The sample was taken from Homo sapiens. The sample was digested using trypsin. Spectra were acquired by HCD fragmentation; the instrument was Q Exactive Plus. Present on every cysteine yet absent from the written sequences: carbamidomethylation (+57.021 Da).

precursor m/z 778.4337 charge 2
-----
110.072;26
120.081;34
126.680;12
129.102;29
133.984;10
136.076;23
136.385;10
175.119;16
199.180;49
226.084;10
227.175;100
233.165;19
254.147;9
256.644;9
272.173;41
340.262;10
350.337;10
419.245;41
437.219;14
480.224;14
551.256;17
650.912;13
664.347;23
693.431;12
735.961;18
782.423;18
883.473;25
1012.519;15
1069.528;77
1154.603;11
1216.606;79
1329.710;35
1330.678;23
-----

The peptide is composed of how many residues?
13 residues.

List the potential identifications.
ILIFGETSYIPFR - probable

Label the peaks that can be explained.
227.18 = b2, 1216.61 = y10, 1069.53 = y9, 199.18 = a2, 419.25 = y3, 1329.71 = y11, 120.08 = Imm-F, 883.47 = y7, 136.08 = Imm-Y, 782.42 = y6, 175.12 = y1, 1012.52 = y8, 340.26 = b3

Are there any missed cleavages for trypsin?
None were missed.

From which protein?
Dual specificity protein phosphatase CDC14B (CDC14B, O60729), residues 154 to 166.

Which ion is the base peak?
The identity of the m/z 227.175 peak is b2: the first 2 residues (IL), charge 1+.

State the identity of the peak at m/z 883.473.
The annotation at m/z 883.473 is y7, which stands for the last 7 residues (TSYIPFR), charge 1+.